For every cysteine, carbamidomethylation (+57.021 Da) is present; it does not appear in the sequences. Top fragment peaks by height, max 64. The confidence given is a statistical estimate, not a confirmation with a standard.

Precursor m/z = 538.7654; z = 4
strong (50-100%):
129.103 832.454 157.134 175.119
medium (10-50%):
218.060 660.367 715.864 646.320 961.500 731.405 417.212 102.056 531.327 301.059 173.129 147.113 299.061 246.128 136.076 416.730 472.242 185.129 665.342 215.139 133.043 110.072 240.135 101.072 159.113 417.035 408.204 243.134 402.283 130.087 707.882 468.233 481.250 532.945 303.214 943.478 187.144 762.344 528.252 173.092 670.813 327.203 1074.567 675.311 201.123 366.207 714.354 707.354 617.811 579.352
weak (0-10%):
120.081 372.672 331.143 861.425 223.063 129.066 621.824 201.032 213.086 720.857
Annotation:
| m/z | ion |
|---|---|
| 175.119 | y1 |
| 303.214 | y2 |
| 402.283 | y3 |
| 531.327 | y4 |
| 660.367 | y5 |
| 731.405 | y6 |
| 366.207 | y6^2 |
| 832.454 | y7 |
| 416.730 | y7^2 |
| 961.500 | y8 |
| 481.250 | y8^2 |
| 1074.567 | y9 |
| 617.811 | y10^2 |
| 646.320 | y11^2 |
| 675.311 | b5 |
| 762.344 | b6 |
| 861.425 | b7 |
| 943.478 | y8-H2O |
| 472.242 | y8-H2O^2 |
| 372.672 | b6-H2O^2 |
| 331.143 | internal-GCL |
| 102.056 | imm. E |
| 133.043 | imm. C(cam) |
Candidate: (carb)-KKMEDSVGCLETAEEVKR - fairly high
Precursor mass error: +1.2 ppm
Share of listed intensity explained: 39%
Backbone bonds with an ion: 13 of 17
From protein: Myosin-9 (MYH9, P35579)

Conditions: The sample material stems from Homo sapiens. Sample conditions: material: peripheral blood mononuclear cells; treatment: inflammatory stimulation plus dexamethasone; extract: cytoplasmic proteins. Protease used: trypsin. Fragmentation mode: HCD.